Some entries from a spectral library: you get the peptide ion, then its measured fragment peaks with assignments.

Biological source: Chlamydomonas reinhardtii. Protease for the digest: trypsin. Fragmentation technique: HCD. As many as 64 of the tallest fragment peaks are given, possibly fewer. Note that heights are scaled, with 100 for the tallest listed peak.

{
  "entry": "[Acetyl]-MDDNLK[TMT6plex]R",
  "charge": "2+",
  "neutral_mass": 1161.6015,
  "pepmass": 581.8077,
  "peaks": [[110.071,3.33],[112.087,7.56,"immonium R-NH3"],[115.086,3.54],[116.070,4.75],[146.063,37.35,"a1"],[158.092,7.40,"y1-NH3"],[174.058,43.24,"b1"],[175.118,61.14,"y1"],[200.138,4.34],[203.065,3.18,"internal DD-CO"],[230.076,8.95,"internal DN"],[230.169,53.17,"tag ion"],[231.060,7.45,"internal DD"],[266.691,4.68],[289.084,12.33,"b2"],[300.082,5.06],[313.242,6.40],[323.233,6.23],[327.092,3.99],[345.102,15.31,"internal DDN"],[371.741,17.99,"y4-NH3 2+"],[376.274,6.36],[380.254,100.00,"y4 2+"],[386.258,6.32],[404.110,7.77,"b3"],[429.254,6.44,"y5-NH3 2+"],[437.767,72.45,"y5 2+"],[471.348,3.54,"internal LK[TMT6plex]"],[472.342,7.61],[473.132,4.40],[486.767,6.52,"y6-NH3 2+"],[495.280,8.71,"y6 2+"],[515.348,23.39,"y2-NH3"],[518.153,8.94,"b4"],[560.796,3.34],[572.799,6.59,"precursor-H2O 2+"],[585.353,4.33],[585.388,4.20,"internal NLK[TMT6plex]"],[585.427,3.38],[587.358,4.34],[601.375,6.65],[602.375,15.17],[604.385,8.85],[628.431,8.92,"y3-NH3"],[631.237,5.26,"b5"],[638.417,5.09],[716.402,5.55],[717.401,10.67],[719.412,7.23],[742.473,6.88,"y4-NH3"],[759.500,3.46,"y4"],[798.416,3.17],[815.443,3.19],[857.499,3.72,"y5-NH3"],[929.521,3.49],[933.441,6.06],[960.497,3.58],[972.528,5.96,"y6-NH3"],[987.453,13.88],[989.554,3.73,"y6"],[990.463,12.42],[1004.477,27.78],[1005.478,55.26],[1007.489,30.95]]
}
Assignment confidence: 99%

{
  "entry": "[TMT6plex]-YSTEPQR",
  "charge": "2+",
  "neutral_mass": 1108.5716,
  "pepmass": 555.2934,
  "peaks": [[110.071,3.95],[112.087,11.03,"immonium R-NH3"],[113.071,2.40],[115.086,12.51],[116.070,8.25],[136.075,3.20,"immonium Y"],[158.091,12.76,"y1-NH3"],[173.149,4.71],[175.118,83.05,"y1"],[181.096,3.44],[188.159,4.98],[198.123,3.68,"internal PQ-CO"],[209.091,2.46],[213.165,2.66],[226.118,32.84,"internal PQ"],[230.158,3.33],[230.169,72.58,"tag ion"],[243.143,9.71],[255.144,3.37],[268.140,2.55],[269.123,3.73],[272.170,9.84],[286.150,3.30,"y2-NH3"],[313.158,2.76],[330.909,2.25],[340.196,4.27],[348.164,2.73],[365.236,16.64,"a1"],[366.176,21.38],[369.510,2.24],[376.274,3.08],[383.202,46.84,"y3-NH3"],[393.232,21.82,"b1"],[400.203,3.22],[400.229,97.58,"y3"],[452.267,4.05,"a2"],[480.264,15.20,"b2"],[529.268,2.83,"y4"],[537.282,8.97],[540.765,2.38],[545.289,2.99],[546.287,3.25,"precursor-H2O 2+"],[553.317,15.04,"a3"],[563.299,14.89,"b3-H2O"],[581.310,29.05,"b3"],[630.318,7.51,"y5"],[666.325,4.93],[682.359,32.11,"a4"],[692.340,9.54,"b4-H2O"],[710.353,100.00,"b4"],[717.349,28.29,"y6"],[799.246,2.36],[807.400,3.54,"b5"],[824.426,2.43],[880.411,19.20],[907.470,2.75],[934.433,15.39],[937.427,3.55],[946.401,3.60],[946.488,5.04],[951.446,31.82],[952.449,52.95],[954.458,20.17],[955.455,25.80]]
}
Assignment confidence: 99%

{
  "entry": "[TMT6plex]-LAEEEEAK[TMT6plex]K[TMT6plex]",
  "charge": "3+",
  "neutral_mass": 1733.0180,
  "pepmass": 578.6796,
  "peaks": [[110.071,18.46],[112.087,6.70],[116.070,3.29],[136.075,17.80],[157.133,10.56],[158.092,7.01],[173.149,3.07],[175.118,33.15],[175.155,6.13],[181.060,3.08],[183.087,6.37],[183.112,6.06],[185.128,2.74],[186.152,2.93],[188.159,8.07],[195.076,6.30],[199.071,6.65],[211.107,2.88],[216.097,11.29],[221.091,7.10],[226.082,7.43],[227.065,3.35],[229.166,5.89],[230.169,100.00,"tag ion"],[244.092,22.87],[248.180,3.38],[315.129,10.78],[315.258,11.40,"a1"],[318.121,3.53],[343.253,18.75,"b1"],[359.211,9.57],[376.274,38.55,"y1"],[391.724,3.12],[402.787,9.06,"y3 2+"],[414.290,12.38,"b2"],[448.233,7.50],[449.234,8.53],[450.230,9.13],[489.357,6.09],[531.830,8.94,"y5 2+"],[543.333,13.27,"b3"],[571.363,6.35],[573.305,13.24],[647.443,2.77],[649.453,3.27],[672.375,10.99,"b4"],[688.885,3.11],[696.391,14.62,"y8 2+"],[702.350,8.40],[727.319,3.47],[728.320,11.53],[752.934,9.04],[757.429,3.00],[779.938,7.09],[781.443,3.62],[788.451,18.20],[788.950,42.99],[801.414,10.03,"b5"],[830.403,3.28],[841.409,6.95],[912.444,6.64,"b6-H2O"],[930.460,8.59,"b6"],[1001.497,3.66,"b7"],[1018.522,3.14]]
}
Assignment confidence: 99%

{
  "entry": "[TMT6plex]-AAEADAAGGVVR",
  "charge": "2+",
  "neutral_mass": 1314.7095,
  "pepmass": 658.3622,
  "peaks": [[112.087,5.92,"immonium R-NH3"],[115.086,3.78],[136.075,4.13],[158.092,5.50,"y1-NH3"],[175.118,62.27,"y1"],[175.156,3.12],[188.159,13.12],[230.169,100.00,"tag ion"],[248.180,3.76],[257.160,13.57,"y2-NH3"],[273.211,20.90,"a1"],[274.187,5.52,"y2"],[300.750,2.93],[301.206,18.22,"b1"],[329.180,3.88],[333.364,3.31],[344.179,2.92],[359.212,3.49],[365.237,17.14],[372.244,4.78,"b2"],[376.274,20.61],[379.695,3.89],[393.232,59.36],[394.236,76.56],[415.214,6.37],[430.280,2.89,"y4"],[447.311,5.41],[474.330,3.35],[501.286,19.24,"b3"],[512.305,3.21],[528.299,6.38],[529.303,41.59],[534.344,6.11],[556.297,6.00],[557.299,77.38],[558.334,3.77,"y6"],[572.325,4.17,"b4"],[576.299,4.46],[629.371,53.25,"y7"],[640.082,3.48],[649.360,6.03,"precursor-H2O 2+"],[687.349,42.21,"b5"],[720.407,3.49],[726.392,10.11,"y8-H2O"],[744.394,3.03,"y8"],[758.387,13.74,"b6"],[790.389,3.17],[815.437,19.87,"y9"],[829.425,12.78,"b7"],[886.445,11.22,"b8"],[943.466,41.05,"b9"],[944.481,4.50,"y10"],[947.202,3.33],[947.312,3.66],[947.401,4.08],[1015.511,18.88,"y11"],[1038.535,3.11],[1042.536,14.19,"b10"],[1086.550,14.96],[1140.568,4.43],[1141.574,4.74],[1157.588,22.81],[1158.591,34.91],[1160.598,13.29]]
}
Assignment confidence: 99%

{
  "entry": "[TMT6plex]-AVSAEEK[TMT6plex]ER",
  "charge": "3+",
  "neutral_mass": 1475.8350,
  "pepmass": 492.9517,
  "peaks": [[110.071,11.94],[112.087,14.26,"immonium R-NH3"],[115.086,8.14],[116.070,8.51],[158.092,16.63,"y1-NH3"],[167.081,7.54],[175.118,95.71,"y1"],[181.096,9.61],[185.091,22.74],[188.159,11.01],[213.086,28.07],[230.169,100.00,"tag ion"],[242.629,12.80],[267.169,3.75],[273.212,12.17,"a1"],[274.628,18.93],[287.190,6.50],[301.206,23.46,"b1"],[304.161,14.72,"y2"],[330.232,6.60],[331.212,12.54,"y3 2+"],[369.701,6.29],[376.274,22.54],[377.716,17.24],[382.708,5.58],[387.196,11.06],[395.733,17.90,"y4 2+"],[400.274,18.90,"b2"],[402.217,64.24],[415.248,3.78],[451.194,3.89],[459.570,6.43],[465.573,8.82],[467.223,8.32],[469.295,11.16,"b3-H2O"],[471.599,10.12],[484.250,87.56],[487.307,43.76,"b3"],[515.301,20.40],[539.288,9.94,"y7 2+"],[548.248,32.90],[558.344,21.61,"b4"],[587.345,22.87,"b7 2+"],[588.822,18.51,"y8 2+"],[595.283,8.97],[613.293,16.32],[616.349,13.01,"internal EEK[TMT6plex]"],[624.341,19.88],[637.866,11.62],[644.390,9.12,"y3-NH3"],[651.350,9.92],[651.861,22.84,"b8 2+"],[652.852,3.81],[659.390,6.98,"a5"],[659.859,25.12],[660.360,80.39],[687.386,29.61,"b5"],[717.396,77.80],[1077.569,11.09,"y7"],[1160.586,7.82],[1162.592,17.57],[1164.591,8.66],[1166.608,9.12],[1168.601,7.09]]
}
Assignment confidence: 99%

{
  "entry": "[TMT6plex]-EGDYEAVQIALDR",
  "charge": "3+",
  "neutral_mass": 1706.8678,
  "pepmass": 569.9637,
  "peaks": [[112.087,3.79,"immonium R-NH3"],[116.070,3.53],[117.102,10.52],[120.080,5.20],[136.075,30.08,"immonium Y"],[143.117,7.86,"internal AV-CO"],[157.133,7.03,"internal IA-CO"],[158.092,7.48,"y1-NH3"],[171.112,3.34,"internal AV"],[175.118,57.71,"y1"],[185.128,8.10,"internal IA"],[196.144,6.19],[197.128,7.64],[211.107,7.55],[214.154,6.57,"internal QI-CO"],[228.133,19.64,"internal VQ"],[229.118,2.93,"internal LD"],[230.169,16.44,"tag ion"],[242.149,3.61,"internal QI"],[273.118,14.94,"y2-NH3"],[290.145,9.66,"y2"],[293.112,4.07,"internal YE"],[295.175,2.87],[299.170,3.19,"internal AVQ"],[313.186,3.98,"internal QIA"],[349.202,9.71,"y6-H2O 2+"],[357.176,3.73],[359.211,5.52,"b1"],[376.274,19.03],[386.202,5.30,"y3-NH3"],[403.228,14.51,"y3"],[412.186,3.71],[416.232,3.01,"b2"],[442.255,7.29],[457.238,5.12,"y4-NH3"],[474.265,52.05,"y4"],[487.306,2.96],[505.316,13.70],[530.255,3.11],[531.259,87.65,"b3"],[587.349,44.02,"y5"],[618.400,7.29],[666.328,6.32,"y12-H2O 2+"],[694.322,51.27,"b4"],[697.397,7.14,"y6-H2O"],[698.381,22.07,"y6-NH3"],[715.407,42.48,"y6"],[781.462,3.56],[782.465,7.09],[795.369,22.86,"a5"],[814.475,10.80,"y7"],[822.365,4.23],[823.364,100.00,"b5"],[866.406,16.30,"a6"],[876.391,3.09,"b6-H2O"],[885.512,7.11,"y8"],[894.401,75.29,"b6"],[910.511,3.05],[911.509,11.21],[965.474,3.85,"a7"],[982.486,3.53],[983.485,4.61],[993.469,11.02,"b7"],[1121.525,4.77,"b8"]]
}
Assignment confidence: 99%